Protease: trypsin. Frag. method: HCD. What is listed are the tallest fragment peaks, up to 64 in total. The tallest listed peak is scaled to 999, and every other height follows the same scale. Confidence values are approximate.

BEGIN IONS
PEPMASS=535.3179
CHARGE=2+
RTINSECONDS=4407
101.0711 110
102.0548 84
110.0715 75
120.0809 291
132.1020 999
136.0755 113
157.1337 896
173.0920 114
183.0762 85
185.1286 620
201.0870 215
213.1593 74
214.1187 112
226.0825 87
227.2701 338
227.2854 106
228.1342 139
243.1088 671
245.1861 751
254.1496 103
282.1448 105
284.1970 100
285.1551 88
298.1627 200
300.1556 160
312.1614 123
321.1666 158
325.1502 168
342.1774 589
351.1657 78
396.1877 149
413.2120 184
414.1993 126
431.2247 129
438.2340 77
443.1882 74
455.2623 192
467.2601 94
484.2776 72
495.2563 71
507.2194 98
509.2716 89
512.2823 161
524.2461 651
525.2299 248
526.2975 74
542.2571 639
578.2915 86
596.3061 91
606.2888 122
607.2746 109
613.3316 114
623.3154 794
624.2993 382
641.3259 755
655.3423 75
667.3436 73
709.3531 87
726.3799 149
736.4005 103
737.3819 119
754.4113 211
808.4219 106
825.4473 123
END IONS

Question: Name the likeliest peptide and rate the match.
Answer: {"EAVNQVIALL": "99%"}

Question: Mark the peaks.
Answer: Q immonium (101.07); a1+ (102.05); y1+ (132.10); int IA-CO (157.13); a2+ (173.09); b2-H2O+ (183.08); int IA (185.13); b2+ (201.09); int VI (213.16); int VN (214.12); int QV (228.13); int NQ (243.11); y2+ (245.19); b3-H2O+ (282.14); int VIA (284.20); int AVN (285.16); b3+ (300.16); int VNQ (342.18); b4-H2O+ (396.19); int AVNQ (413.21); b4+ (414.20); int NQVI (455.26); b5-H2O+ (524.25); b5-NH3+ (525.23); b5+ (542.26); a6+ (613.33); b6-H2O+ (623.32); b6-NH3+ (624.30); b6+ (641.33); b7-H2O+ (736.40); b7-NH3+ (737.38); b7+ (754.41); b8-NH3+ (808.42); b8+ (825.45)

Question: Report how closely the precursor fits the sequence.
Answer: Expected m/z 535.3162; deviation +3.1 ppm.

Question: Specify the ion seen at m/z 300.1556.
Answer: At m/z 300.1556 the ion is b3+, which denotes the first 3 residues (EAV), charge 1+.

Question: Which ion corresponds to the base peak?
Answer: m/z 132.1020 is identified as y1+, representing the last residue (L), charge 1+.